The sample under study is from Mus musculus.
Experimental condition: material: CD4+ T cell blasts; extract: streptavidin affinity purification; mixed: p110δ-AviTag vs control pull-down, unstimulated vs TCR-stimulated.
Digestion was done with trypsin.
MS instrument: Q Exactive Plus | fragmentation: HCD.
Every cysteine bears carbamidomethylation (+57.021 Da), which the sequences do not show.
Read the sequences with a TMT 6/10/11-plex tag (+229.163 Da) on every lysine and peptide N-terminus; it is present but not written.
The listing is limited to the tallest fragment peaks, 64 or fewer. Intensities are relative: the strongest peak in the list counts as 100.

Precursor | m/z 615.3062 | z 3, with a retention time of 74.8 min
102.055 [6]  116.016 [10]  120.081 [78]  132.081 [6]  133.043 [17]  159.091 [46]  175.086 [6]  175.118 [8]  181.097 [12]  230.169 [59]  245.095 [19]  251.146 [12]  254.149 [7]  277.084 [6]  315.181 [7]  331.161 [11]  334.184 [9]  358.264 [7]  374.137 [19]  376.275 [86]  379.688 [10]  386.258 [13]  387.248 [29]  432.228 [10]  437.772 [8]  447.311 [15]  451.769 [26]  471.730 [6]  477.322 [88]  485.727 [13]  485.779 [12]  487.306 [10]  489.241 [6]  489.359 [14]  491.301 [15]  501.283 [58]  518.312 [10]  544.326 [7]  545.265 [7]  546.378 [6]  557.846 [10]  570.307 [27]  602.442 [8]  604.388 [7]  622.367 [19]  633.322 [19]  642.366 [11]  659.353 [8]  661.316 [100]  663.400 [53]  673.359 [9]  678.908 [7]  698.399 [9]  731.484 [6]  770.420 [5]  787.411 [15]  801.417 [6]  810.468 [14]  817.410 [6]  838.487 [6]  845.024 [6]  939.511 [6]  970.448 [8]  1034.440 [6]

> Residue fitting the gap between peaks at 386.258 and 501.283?
Spacing 115.025 -> aspartate (D), residue mass 115.027.

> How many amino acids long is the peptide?
11 residues in total.

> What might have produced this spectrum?
GVDCPM(ox)EFWTK (firm)

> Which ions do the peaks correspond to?
b4 = 661.316, y2 = 477.322, y1 = 376.275, imm(F) = 120.081, tag ion = 230.169, b3 = 501.283, y3 = 663.400, imm(W) = 159.091, internal PM(ox)E = 374.137, internal PM(ox) = 245.095, a4 = 633.322, imm(C(cam)) = 133.043, y4 = 810.468, b2 = 386.258, b7-CH4SO = 970.448, a2 = 358.264, y5 = 939.511, b7 = 1034.440, imm(E) = 102.055, internal M(ox)E = 277.084

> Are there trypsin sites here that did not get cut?
Missed sites: 0.

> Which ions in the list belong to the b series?
b2, b3, b4 and b7.

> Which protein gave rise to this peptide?
Phosphatidylinositol 4,5-bisphosphate 3-kinase catalytic subunit delta isoform (Pik3cd, O35904), residues 4 to 14 (other genes whose proteins hold it: 1).

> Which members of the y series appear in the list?
y1, y2, y3, y4 and y5.